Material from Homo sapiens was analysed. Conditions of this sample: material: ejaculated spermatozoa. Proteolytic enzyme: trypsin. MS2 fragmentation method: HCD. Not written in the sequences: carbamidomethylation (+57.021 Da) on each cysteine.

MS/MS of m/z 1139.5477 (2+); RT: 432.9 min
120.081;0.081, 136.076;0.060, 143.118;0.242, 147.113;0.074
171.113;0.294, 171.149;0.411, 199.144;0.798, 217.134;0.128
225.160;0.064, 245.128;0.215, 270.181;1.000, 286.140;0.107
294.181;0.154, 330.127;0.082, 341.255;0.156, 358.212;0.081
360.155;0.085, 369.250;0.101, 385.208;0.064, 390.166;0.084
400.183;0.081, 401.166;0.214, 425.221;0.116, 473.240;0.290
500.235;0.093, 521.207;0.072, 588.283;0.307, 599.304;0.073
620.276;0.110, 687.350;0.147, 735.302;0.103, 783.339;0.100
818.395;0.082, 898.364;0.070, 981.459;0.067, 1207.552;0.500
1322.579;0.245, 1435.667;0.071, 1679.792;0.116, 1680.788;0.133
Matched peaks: 120.081: imm. F | 136.076: imm. Y | 143.118: VA-CO internal | 147.113: y1 | 171.113: VA internal | 171.149: a2 | 199.144: b2 | 217.134: PF-CO internal | 245.128: PF internal | 270.181: b3 | 286.140: AVN(+0.98) internal | 294.181: y2 | 330.127: VN(+0.98)D internal | 341.255: a4 | 358.212: PFI internal | 360.155: DPF internal | 369.250: b4 | 385.208: VAVN(+0.98) internal | 390.166: PEY internal | 401.166: AVN(+0.98)D internal | 425.221: y3 | 473.240: DPFI internal | 521.207: PEYM internal | 588.283: y4 | 599.304: b6 | 620.276: PEYMV internal | 687.350: y5 | 783.339: PEYMVY internal | 818.395: y6 | 981.459: y7 | 1207.552: y9 | 1322.579: y10 | 1435.667: y11 | 1679.792: y13 | 1680.788: y13 isotope
Proposed peptide: VVAVN(+0.98)DPFIDPEYMVYMFK
Conf.: confident
Calculated mass: 2277.0738 Da; Matched intensity: 94%; Bond coverage: 14 of 18